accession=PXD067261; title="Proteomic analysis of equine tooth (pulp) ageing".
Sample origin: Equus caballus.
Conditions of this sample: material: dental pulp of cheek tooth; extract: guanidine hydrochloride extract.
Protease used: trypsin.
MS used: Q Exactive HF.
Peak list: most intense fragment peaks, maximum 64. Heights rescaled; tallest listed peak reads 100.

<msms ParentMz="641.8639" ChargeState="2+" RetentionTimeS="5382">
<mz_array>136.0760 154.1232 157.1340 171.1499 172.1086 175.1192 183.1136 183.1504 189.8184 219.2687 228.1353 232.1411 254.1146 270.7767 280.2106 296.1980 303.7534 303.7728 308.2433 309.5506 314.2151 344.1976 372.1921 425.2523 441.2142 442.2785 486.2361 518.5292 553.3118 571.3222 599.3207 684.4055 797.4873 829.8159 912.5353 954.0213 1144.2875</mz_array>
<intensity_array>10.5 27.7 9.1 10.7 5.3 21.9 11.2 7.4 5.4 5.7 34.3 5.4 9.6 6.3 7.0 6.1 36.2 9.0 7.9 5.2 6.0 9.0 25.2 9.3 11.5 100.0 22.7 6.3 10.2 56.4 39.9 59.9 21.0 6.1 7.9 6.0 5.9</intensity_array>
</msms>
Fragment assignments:
| m/z | ion |
|---|---|
| 175.1192 | y1 +R |
| 232.1411 | y2 +G |
| 442.2785 | y4 +PL |
| 571.3222 | y5 +E |
| 684.4055 | y6 +L |
| 797.4873 | y7 +L |
| 372.1921 | b3 +[Gln->pyro-Glu]-QFL |
| 486.2361 | b4 +N |
| 599.3207 | b5 +L |
| 425.2523 | y4-NH3 |
| 553.3118 | y5-H2O |
| 344.1976 | a3 |
| 228.1353 | internal LN |
Plausible peptides:
#1 [Gln->pyro-Glu]-QFLNLLEPLGR, 99%
Modifications: cyclisation to pyroglutamate on the N-terminus | Chemical formula: C60H95N15O16 | Calculated mass: 1281.7081 Da | Mass error: +4.0 ppm | Matched intensity: 64% | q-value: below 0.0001 | Stretches of unproven order: Q1-L3, P8-L9